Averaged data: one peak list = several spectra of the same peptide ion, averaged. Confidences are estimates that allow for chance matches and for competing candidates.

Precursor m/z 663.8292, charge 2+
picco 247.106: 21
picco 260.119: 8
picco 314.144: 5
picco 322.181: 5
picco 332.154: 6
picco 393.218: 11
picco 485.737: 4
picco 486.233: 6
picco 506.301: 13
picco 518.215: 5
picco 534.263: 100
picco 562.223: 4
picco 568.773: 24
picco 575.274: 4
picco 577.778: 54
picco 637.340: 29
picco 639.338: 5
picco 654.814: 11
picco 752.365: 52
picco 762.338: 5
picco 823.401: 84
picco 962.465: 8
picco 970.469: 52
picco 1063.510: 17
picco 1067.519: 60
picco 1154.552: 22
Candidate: TASPFADMLAFR, probability 0.99
Modified residues: none; Order not fixed by the main ion series: T1-A2, F11-R12
Interpreted peaks: 260.119 b3; 314.144 internal SPF-H2O; 322.181 y2; 332.154 internal SPF; 393.218 y3; 485.737 y8^2; 506.301 y4; 534.263 y9^2; 562.223 internal PFADM; 568.773 y10-H2O^2; 575.274 b6; 577.778 y10^2; 637.340 y5; 654.814 prec-H2O^2; 752.365 y6; 823.401 y7; 970.469 y8; 1067.519 y9; 1154.552 y10

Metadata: In terms of species, the sample is from Zea mays. Fragmented by CID.